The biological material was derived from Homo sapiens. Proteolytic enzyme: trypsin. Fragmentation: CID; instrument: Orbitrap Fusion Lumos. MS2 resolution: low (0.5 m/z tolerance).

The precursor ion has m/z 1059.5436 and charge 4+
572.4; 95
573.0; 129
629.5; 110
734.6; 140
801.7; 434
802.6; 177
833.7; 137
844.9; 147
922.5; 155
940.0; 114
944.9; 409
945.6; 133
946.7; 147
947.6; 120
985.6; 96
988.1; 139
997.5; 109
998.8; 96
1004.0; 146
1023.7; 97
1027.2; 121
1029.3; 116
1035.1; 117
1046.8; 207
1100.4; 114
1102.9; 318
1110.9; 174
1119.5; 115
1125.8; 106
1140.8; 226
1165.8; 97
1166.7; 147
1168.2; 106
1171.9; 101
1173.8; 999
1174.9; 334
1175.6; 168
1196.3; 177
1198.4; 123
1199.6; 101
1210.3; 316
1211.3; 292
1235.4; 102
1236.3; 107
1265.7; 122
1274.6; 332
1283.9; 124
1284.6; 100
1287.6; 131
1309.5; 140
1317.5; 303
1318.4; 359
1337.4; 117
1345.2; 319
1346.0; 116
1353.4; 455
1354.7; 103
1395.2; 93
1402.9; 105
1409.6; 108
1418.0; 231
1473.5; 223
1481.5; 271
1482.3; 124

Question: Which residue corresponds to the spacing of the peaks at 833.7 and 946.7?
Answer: Peak-to-peak difference 113.0; matches leucine or isoleucine (L/I), residue mass 113.1.

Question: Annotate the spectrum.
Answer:
833.7: b5
922.5: y7
946.7: b6
988.1: y23³⁺
1110.9: y16²⁺
1210.3: y18²⁺
1274.6: y19²⁺ or b9
1317.5: y20²⁺
1353.4: y21²⁺
1395.2: b21²⁺
1402.9: b10
1481.5: y23²⁺

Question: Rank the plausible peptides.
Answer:
1. [TMT6plex]-YLEVVLNTLQQASQAQVDK[TMT6plex]SDYDM[Oxidation]VDYLNELR 0.99